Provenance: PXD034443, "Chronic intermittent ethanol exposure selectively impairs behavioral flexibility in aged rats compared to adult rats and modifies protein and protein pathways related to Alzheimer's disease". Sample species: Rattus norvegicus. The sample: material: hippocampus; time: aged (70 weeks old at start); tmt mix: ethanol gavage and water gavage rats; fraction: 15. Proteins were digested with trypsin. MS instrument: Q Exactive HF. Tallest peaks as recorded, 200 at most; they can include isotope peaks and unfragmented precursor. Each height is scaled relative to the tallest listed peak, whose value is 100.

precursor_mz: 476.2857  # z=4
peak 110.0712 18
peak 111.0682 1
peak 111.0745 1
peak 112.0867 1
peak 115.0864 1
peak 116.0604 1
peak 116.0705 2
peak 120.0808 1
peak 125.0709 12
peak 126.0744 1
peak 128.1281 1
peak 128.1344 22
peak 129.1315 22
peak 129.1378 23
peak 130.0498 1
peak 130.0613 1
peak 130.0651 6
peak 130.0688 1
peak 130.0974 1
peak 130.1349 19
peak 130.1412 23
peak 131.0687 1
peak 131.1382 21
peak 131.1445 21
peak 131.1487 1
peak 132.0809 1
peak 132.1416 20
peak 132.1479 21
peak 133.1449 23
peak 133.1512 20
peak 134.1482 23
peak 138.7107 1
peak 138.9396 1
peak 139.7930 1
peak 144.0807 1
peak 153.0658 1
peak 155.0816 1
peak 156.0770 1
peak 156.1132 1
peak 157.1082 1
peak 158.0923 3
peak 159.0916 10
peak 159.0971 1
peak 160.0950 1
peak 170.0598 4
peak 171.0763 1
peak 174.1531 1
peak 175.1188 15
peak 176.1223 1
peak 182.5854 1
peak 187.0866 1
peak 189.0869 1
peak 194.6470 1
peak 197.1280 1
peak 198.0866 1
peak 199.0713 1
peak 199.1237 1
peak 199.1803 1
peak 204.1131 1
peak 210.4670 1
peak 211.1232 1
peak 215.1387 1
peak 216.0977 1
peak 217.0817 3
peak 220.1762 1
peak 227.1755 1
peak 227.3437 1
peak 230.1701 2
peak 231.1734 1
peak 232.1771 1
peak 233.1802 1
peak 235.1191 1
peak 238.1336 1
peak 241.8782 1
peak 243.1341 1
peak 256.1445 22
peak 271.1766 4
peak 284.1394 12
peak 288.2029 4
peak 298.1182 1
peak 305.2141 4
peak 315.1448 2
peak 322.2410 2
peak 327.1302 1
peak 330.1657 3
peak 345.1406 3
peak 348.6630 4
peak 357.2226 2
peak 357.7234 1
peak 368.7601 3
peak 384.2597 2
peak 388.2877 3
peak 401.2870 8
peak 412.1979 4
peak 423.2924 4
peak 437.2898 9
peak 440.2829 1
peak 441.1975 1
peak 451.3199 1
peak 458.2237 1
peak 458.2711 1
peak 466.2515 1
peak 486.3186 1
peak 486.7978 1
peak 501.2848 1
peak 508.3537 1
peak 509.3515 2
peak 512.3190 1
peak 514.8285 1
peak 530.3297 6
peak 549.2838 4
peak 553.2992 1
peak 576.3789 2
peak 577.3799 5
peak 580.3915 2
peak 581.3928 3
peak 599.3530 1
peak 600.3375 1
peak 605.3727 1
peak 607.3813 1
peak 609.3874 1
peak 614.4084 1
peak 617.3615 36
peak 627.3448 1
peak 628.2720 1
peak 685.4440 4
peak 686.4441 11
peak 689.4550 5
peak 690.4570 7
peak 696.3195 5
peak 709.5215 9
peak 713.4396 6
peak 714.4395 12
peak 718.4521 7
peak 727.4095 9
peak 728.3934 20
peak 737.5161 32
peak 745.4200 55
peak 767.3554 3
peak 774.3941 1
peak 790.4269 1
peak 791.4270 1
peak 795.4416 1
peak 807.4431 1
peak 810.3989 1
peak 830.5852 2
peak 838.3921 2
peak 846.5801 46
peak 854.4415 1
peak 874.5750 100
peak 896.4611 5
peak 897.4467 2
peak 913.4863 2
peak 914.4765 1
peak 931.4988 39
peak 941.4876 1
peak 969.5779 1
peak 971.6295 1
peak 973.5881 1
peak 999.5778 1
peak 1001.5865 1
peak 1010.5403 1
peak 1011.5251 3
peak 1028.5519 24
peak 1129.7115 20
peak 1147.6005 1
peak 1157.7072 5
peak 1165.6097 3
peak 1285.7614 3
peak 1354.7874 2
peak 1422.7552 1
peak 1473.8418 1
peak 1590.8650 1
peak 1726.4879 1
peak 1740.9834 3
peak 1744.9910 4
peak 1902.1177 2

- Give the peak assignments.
  175.1188 [y(1)], 288.2029 [y(2)], 401.2870 [y(3)], 530.3297 [y(4)], 617.3615 [y(5)], 745.4200 [y(6)], 931.4988 [y(7)], 466.2515 [y(7)^2+], 1028.5519 [y(8)], 1165.6097 [y(9)], 737.5161 [b(1)], 874.5750 [b(2)], 971.6295 [b(3)], 486.3186 [b(3)^2+], 1157.7072 [b(4)], 1285.7614 [b(5)], 458.2711 [b(6)^3+], 501.2848 [b(7)^3+], 157.1082 [y(1)-H2O], 158.0923 [y(1)-NH3], 271.1766 [y(2)-NH3], 384.2597 [y(3)-NH3], 512.3190 [y(4)-H2O], 599.3530 [y(5)-H2O], 600.3375 [y(5)-NH3], 727.4095 [y(6)-H2O], 728.3934 [y(6)-NH3], 913.4863 [y(7)-H2O], 914.4765 [y(7)-NH3], 1010.5403 [y(8)-H2O], 1011.5251 [y(8)-NH3], 1147.6005 [y(9)-H2O], 1354.7874 [b(6)-H2O], 709.5215 [a(1)], 846.5801 [a(2)], 1129.7115 [a(4)], 1902.1177 [precursor], 189.0869 [int. SE-CO], 198.0866 [int. QS-H2O], 199.0713 [int. SE-H2O], 199.1803 [int. LL-CO], 215.1387 [int. EL-CO], 216.0977 [int. QS], 217.0817 [int. SE], 227.1755 [int. LL], 235.1191 [int. HP], 243.1341 [int. EL], 256.1445 [int. PW-CO], 284.1394 [int. PW], 315.1448 [int. WQ], 327.1302 [int. QSE-H2O], 330.1657 [int. SEL], 345.1406 [int. QSE], 412.1979 [int. PWQ], 458.2237 [int. QSEL], 628.2720 [int. PWQSE], 110.0712 [imm H], 112.0867 [imm R-NH3], 159.0916 [imm W], 305.2141 [whole tag], 128.1281 [tag reporter], 128.1344 [tag reporter], 129.1315 [tag reporter], 129.1378 [tag reporter], 130.1349 [tag reporter], 130.1412 [tag reporter], 131.1382 [tag reporter], 131.1445 [tag reporter], 131.1487 [tag reporter], 132.1416 [tag reporter], 132.1479 [tag reporter], 133.1449 [tag reporter], 133.1512 [tag reporter], 134.1482 [tag reporter], 111.0745 [imm H isotope], 159.0971 [y(1)-NH3 isotope], 160.0950 [imm W isotope], 176.1223 [y(1) isotope]

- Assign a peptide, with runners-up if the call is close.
  (+304.21)-K(+304.21)HPWQSELLR
Estimated probability: 99%
Other possibilities: none